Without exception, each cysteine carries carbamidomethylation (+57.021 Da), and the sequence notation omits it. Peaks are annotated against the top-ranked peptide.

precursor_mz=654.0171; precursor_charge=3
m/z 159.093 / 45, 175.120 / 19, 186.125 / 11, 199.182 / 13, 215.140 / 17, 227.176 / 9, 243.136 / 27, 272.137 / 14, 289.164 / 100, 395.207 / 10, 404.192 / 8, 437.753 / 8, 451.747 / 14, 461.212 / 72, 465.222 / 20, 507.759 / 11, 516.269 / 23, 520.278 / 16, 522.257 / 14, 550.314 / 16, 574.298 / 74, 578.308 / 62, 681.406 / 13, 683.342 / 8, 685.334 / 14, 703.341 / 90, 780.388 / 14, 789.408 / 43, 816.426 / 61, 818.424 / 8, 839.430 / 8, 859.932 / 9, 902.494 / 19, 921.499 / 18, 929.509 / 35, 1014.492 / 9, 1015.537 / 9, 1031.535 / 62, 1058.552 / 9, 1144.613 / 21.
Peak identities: 175.12 y1; 289.16 y2; 404.19 y3; 461.21 y4; 574.30 y5; 703.34 y6; 816.43 y7; 929.51 y8; 1058.55 y9; 465.22 b4; 578.31 b5; 789.41 b7; 395.21 b7^2+; 902.49 b8; 451.75 b8^2+; 1031.54 b9; 516.27 b9^2+; 1144.61 b10; 272.14 y2-NH3; 685.33 y6-H2O; 507.76 b9-NH3^2+; 186.13 a2; 550.31 a5; 199.18 internal LL-CO; 215.14 internal LE-CO; 227.18 internal LL; 243.14 internal LE
Rank 1: NVNHLPNLELLELGDNR (0.99)
Mods: none; Chemical formula: C84H138N26O28; Monoisotopic mass: 1959.0174 Da; Error: +6.2 ppm; Bond coverage: 12 of 16; Observed mass: 1959.029 Da

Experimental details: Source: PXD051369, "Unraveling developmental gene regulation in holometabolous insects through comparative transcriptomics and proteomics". Sampled organism(s): Bombyx mori. Sample conditions: material: whole animal; time: egg, freshly laid (white); stage: egg. Digest: trypsin. The peptide ions were fragmented by HCD; the mass spectrometer was Orbitrap Exploris 480.